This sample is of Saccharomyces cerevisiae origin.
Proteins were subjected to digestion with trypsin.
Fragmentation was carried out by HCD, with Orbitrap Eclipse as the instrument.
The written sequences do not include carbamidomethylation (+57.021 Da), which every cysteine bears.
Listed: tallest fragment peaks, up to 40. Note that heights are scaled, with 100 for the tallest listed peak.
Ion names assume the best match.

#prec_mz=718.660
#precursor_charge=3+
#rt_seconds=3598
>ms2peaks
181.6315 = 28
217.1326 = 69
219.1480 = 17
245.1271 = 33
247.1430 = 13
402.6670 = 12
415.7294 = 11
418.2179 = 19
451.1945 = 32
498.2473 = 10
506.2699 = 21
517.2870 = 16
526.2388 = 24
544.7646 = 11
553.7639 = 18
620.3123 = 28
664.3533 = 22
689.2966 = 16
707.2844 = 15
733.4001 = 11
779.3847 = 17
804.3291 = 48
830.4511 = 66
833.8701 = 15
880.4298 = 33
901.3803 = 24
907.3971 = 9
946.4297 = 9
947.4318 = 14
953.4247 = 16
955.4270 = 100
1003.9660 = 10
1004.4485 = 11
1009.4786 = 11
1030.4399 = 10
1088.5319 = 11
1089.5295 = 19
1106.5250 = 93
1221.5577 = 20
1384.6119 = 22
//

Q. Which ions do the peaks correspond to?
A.
* 418.22 = y3
* 517.29 = y4
* 664.35 = y5
* 779.38 = y6
* 880.43 = y7
* 1009.48 = y8
* 1106.53 = y9
* 553.76 = y9^2
* 1221.56 = y10
* 1384.61 = y11
* 955.43 = y16^2
* 1003.97 = y17^2
* 245.13 = b2
* 1088.53 = y9-H2O
* 544.76 = y9-H2O^2
* 946.43 = y16-H2O^2
* 1030.44 = b9-H2O
* 217.13 = a2
* 219.15 = FV-CO internal
* 247.14 = FV internal
* 526.24 = PFSGH internal

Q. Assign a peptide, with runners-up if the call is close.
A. FPPFSGHYDPETDFVWGR
Assignment confidence: confident
Next best: n/a